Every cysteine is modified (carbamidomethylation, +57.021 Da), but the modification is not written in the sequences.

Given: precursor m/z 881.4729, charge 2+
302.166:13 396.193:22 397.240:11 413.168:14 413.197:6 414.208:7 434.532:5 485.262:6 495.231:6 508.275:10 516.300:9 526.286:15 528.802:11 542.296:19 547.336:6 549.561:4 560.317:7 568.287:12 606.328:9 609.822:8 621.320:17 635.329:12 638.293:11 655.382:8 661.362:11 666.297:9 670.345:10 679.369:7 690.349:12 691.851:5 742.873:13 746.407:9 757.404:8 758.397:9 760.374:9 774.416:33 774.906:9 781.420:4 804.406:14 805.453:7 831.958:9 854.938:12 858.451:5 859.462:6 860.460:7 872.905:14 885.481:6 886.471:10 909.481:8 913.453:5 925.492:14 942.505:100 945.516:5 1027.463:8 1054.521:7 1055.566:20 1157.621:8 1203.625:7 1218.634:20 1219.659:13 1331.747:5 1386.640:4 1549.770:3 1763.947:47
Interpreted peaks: 547.336 [y5], 885.481 [y8 +SNH], 942.505 [y9 +G], 1055.566 [y10 +L], 1218.634 [y11 +Y], 609.822 [y11++], 1331.747 [y12 +L], 774.416 [y14++ +ES], 781.420 [y7-NH3], 925.492 [y9-NH3], 413.197 [b4-H2O], 526.286 [b5-H2O], 859.462 [b8-H2O], 742.873 [b14-H2O++], 860.460 [b8-H2O 13C]
Matches:
#1 TLESLYLGSNHISSIK (90%)
Mods: none
Monoisotopic mass: 1760.9309 Da
Mass error: +0.2 ppm
Backbone bonds with an ion: 7 of 15
Protein: CD180 antigen (Cd180, Q62192)
Location: 150-165
Order not shown by the fragments: T1-L2, E3-S4, S9-H11, I12-K16

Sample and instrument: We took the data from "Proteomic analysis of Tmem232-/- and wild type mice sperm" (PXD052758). The biological source of the sample is Mus musculus. Sample conditions: material: sperm from caudal epididymis; time: 8 weeks old; multiplexed genotypes: Tmem232 knockout and wild type. Peptides were generated by digestion with trypsin. Mass spectrometer used: timsTOF Pro. The peak lists were processed by MaxQuant, which moves fragments of known charge to their 1+ m/z.